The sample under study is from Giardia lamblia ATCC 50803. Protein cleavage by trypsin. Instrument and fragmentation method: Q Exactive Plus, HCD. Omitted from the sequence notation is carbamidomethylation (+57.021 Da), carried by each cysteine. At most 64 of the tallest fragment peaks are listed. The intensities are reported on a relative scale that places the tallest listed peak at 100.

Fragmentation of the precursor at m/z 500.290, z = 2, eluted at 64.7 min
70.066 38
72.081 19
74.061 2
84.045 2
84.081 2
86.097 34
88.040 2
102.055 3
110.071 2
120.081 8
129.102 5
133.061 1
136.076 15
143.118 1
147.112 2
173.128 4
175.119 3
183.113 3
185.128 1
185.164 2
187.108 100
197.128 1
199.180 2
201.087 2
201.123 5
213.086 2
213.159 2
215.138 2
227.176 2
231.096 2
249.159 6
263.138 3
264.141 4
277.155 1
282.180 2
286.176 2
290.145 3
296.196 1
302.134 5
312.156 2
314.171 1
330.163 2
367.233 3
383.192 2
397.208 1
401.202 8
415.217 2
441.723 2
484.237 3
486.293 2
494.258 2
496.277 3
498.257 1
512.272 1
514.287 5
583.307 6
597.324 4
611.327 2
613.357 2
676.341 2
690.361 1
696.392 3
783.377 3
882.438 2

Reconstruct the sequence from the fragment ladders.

The precursor at m/z 500.290, charge 2+, has a neutral mass of 998.565 Da.

y series, C-terminal residue first, counted from water plus a proton (19.018):
y2 187.108: +168.090 = a gap, perhaps A + P
y3 286.176: +99.068 = V
y5 486.293: +200.117 = a gap, perhaps L/I + S, or T + V
Going from the last y ion to the whole peptide (MH+): 513.28 = residues left unassigned

b series, reading in from the N-terminus, initial value a proton (1.007):
b2 201.123: +200.116 = a gap, perhaps L/I + S, or T + V
b3 330.163: +129.040 = E
b4 401.202: +71.039 = A
b5 514.287: +113.085 = L/I
b6 613.357: +99.070 = V

b 613.357 plus y 286.176 differs from the neutral mass plus two protons by 101.05 = T

These singly charged ions give only part of the sequence: [gap 200.116]EALVTV[gap 168.090]. I and L are not distinguished.

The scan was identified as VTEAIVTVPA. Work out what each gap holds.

200.116 Da is VT, whose residues add up to 200.116.
168.090 Da is PA, whose residues add up to 168.090.
The peptide's calculated mass is 998.565 Da.

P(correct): 0.99
Fragment annotation:
  187.11 y2
  286.18 y3
  486.29 y5
  201.12 b2
  330.16 b3
  401.20 b4
  514.29 b5
  613.36 b6
  183.11 b2-H2O
  312.16 b3-H2O
  383.19 b4-H2O
  496.28 b5-H2O
  696.39 b7-H2O
  173.13 a2
  185.13 int AI
  185.16 int IV-CO
  197.13 int VP
  201.09 int EA
  213.09 int TE-H2O
  213.16 int IV
  231.10 int TE
  302.13 int TEA
  314.17 int EAI
  415.22 int TEAI
  70.07 Imm-P
  72.08 Imm-V
  74.06 Imm-T
  84.05 Imm-E-H2O
  86.10 Imm-L/I
  102.06 Imm-E